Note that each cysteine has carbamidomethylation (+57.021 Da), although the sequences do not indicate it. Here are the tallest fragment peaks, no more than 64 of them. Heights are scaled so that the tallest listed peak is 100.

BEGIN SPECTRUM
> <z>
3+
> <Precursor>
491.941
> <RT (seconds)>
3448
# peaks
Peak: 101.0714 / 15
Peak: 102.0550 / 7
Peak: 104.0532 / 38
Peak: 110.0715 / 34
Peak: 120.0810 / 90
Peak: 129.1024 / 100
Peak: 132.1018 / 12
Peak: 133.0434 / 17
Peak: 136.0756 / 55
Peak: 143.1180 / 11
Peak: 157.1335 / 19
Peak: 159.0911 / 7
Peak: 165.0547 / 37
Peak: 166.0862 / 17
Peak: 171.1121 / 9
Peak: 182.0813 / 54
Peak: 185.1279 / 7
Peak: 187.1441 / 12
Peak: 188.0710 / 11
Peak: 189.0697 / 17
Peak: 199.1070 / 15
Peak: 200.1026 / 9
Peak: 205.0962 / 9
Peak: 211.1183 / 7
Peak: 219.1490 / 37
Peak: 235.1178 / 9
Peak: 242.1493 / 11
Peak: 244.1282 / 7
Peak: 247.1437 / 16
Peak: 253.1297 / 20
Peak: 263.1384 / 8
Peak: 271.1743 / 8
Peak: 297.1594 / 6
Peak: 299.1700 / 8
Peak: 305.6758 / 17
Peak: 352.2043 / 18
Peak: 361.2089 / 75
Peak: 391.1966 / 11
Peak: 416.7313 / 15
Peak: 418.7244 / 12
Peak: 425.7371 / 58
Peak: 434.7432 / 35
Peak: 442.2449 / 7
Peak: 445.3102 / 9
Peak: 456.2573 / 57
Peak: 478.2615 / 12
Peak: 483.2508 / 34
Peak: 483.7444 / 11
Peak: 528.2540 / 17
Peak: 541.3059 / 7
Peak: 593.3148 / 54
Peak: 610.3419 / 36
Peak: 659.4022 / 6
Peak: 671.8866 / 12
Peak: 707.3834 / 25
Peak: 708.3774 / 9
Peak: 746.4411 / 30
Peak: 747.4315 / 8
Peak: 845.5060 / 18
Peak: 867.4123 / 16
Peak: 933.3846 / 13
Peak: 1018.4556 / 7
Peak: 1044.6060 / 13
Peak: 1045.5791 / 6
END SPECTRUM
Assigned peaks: y4 at 445.3102; y6 +VD at 659.4022; y7 +S at 746.4411; y8 +V at 845.5060; y10 +AQ at 1044.6060; y14^2 at 671.8866; b2 +MG at 189.0697; y1-H2O at 129.1024; imm. Q at 101.0714; imm. M at 104.0532
Match: MGAGIAQVSVDKGLK
Conf.: 0.90
Modifications: none
Formula: C63H112N18O20S
Calculated mass: 1472.8021 Da
Share of listed intensity explained: 19%
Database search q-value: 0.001
Protein: Trifunctional enzyme subunit alpha, mitochondrial (HADHA, P40939)
Neutral mass: 1472.801 Da
Termini: one end was not made by the enzyme
Order not shown by the fragments: A3-I5, A6-Q7, V10-D11, K12-K15

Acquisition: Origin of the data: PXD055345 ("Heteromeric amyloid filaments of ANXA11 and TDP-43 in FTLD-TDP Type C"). The specimen is from Homo sapiens. Recorded for this sample: material: prefrontal cortex, sarkosyl-insoluble filament extract; clinical group: FTLD-TDP type C; extract: sarkosyl-insoluble, chymotrypsin digest; fraction: 4. Digestion was done with chymotrypsin. Fragmentation was carried out by HCD, with Q Exactive Plus as the instrument.